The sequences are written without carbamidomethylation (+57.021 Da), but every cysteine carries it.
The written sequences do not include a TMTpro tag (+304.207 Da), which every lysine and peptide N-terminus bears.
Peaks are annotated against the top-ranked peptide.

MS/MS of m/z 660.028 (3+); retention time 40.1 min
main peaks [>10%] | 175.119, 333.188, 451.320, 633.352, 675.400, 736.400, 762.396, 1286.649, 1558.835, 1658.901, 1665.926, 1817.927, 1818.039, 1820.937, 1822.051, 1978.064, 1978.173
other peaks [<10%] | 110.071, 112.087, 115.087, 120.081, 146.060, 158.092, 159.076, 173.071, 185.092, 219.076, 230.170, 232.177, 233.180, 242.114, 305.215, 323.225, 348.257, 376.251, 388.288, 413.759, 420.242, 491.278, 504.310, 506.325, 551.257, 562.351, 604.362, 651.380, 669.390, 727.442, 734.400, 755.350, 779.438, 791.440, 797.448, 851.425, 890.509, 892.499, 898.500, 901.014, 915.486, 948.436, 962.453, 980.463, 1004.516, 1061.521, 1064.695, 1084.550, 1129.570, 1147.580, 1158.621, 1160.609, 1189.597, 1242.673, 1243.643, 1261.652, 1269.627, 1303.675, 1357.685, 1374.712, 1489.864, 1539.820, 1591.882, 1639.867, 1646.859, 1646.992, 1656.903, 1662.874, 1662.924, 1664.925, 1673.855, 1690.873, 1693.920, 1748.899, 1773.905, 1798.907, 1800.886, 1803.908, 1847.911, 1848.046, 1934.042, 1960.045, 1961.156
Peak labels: 175.119 [y1]; 736.400 [y6]; 892.499 [y7]; 1303.675 [y11]; 1374.712 [y12]; 1558.835 [y14]; 420.242 [b1]; 491.278 [b2]; 604.362 [b3]; 675.400 [b4]; 1242.673 [b9]; 1690.873 [b13]; 158.092 [y1-NH3]; 1004.516 [y8-NH3]; 1189.597 [y10-NH3]; 1286.649 [y11-NH3]; 1357.685 [y12-NH3]; 1673.855 [b13-NH3]; 1662.874 [a13]; 1978.064 [parent]; 112.087 [imm(R-NH3)]; 305.215 [cleaved tag]
Interpretation: DALAPGQERPYSTIR - 99%
Mods: only the fixed ones
Molecular formula: C80[13C]7H141N23[15N]2O27
Monoisotopic mass: 1977.0604 Da
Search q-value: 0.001
Protein's organism: Rattus norvegicus
Precursor neutral mass: 1977.062 Da

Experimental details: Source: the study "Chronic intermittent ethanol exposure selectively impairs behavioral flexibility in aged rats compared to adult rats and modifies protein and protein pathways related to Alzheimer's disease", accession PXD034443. The sample analysed here came from Rattus norvegicus. Recorded for this sample: material: hippocampus; time: aged (70 weeks old at start); tmt mix: ethanol gavage and water gavage rats; fraction: 19. The enzyme used for digestion was trypsin. Which instrument? Q Exactive HF.